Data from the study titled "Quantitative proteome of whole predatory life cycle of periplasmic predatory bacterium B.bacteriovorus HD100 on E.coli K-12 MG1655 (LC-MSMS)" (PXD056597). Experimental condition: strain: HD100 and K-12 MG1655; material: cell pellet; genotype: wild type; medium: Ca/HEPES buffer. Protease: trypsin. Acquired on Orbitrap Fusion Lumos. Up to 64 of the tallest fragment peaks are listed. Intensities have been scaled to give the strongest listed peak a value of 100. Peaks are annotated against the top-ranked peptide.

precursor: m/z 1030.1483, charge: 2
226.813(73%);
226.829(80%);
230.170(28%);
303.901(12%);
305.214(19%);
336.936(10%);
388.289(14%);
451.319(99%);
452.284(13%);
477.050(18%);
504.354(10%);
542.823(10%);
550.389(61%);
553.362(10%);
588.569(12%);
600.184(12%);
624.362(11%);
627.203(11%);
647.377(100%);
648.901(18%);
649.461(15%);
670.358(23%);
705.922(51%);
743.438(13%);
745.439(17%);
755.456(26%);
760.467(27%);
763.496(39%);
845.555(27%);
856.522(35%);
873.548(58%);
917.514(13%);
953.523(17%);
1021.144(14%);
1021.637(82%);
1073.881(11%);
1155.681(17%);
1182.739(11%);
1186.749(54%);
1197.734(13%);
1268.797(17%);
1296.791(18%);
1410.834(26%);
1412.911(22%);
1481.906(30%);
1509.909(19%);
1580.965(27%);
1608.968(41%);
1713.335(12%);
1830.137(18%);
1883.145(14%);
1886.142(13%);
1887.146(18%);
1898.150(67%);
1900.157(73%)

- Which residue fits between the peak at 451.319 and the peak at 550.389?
  Taking the difference yields 99.070, in agreement with valine (V), residue mass 99.068.

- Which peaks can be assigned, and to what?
  b3 647.377
y1 451.319
prec-NH3(2+) 1021.637
y2 550.389
b5 873.548
y8 1186.749
b10(2+) 705.922
b12 1608.968
y4 763.496
b5-NH3 856.522
a11 1481.906
y12-H2O 1580.965
b4 760.467
a5 845.555
b10 1410.834
b11(2+) 755.456
y10 1412.911
b11 1509.909
intact tag 305.214
b9(2+) 648.901
b9 1296.791
a9 1268.797
y3 649.461
prec-H2O(2+) 1021.144
b8 1197.734
b4-NH3 743.438
a2 504.354
b7(2+) 542.823

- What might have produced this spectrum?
  [+304.2071]-RADLIPNLVNVVK[+304.2071]
Probability correct: 0.99
Could also be: none close

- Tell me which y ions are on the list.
  y1, y2, y3, y4, y8 and y10.